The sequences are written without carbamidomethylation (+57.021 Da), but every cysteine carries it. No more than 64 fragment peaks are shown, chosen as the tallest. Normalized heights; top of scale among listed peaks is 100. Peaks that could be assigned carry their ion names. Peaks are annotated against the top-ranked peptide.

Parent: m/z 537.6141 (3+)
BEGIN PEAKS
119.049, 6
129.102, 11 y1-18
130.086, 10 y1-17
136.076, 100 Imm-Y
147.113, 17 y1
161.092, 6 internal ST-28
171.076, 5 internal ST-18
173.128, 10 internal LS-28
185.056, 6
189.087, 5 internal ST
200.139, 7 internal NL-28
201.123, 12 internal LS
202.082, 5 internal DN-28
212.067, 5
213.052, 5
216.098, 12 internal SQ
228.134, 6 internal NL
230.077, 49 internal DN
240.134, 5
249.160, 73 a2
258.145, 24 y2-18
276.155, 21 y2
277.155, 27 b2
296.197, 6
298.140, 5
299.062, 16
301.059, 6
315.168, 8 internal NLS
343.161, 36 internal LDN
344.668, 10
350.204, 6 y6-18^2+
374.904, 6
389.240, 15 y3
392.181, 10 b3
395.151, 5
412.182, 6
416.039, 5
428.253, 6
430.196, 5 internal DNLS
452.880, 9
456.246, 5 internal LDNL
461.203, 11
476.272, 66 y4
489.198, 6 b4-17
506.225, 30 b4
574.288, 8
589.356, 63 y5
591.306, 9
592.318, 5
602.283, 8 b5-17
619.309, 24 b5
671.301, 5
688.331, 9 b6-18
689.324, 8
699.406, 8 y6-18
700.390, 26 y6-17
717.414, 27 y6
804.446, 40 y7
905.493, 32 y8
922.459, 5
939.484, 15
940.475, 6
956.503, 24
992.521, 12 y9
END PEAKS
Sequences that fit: {"YLDNLSTSQLSLEK": 0.99}
Formula: C70H115N17O26 | Calculated monoisotopic mass: 1609.8199 Da | Mass error: +0.3 ppm | Explained intensity: 80% | Backbone bonds with an ion: 12 of 13 | From protein: Serine/threonine-protein kinase Nek10 (NEK10, Q6ZWH5) | Protein positions: 790-803 | Protein's organism: Homo sapiens | Precursor neutral mass: 1609.820 Da | Stretches of unproven order: Y1-L2

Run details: The sample was prepared from Homo sapiens. The proteins had been digested by trypsin. Fragmentation technique: HCD.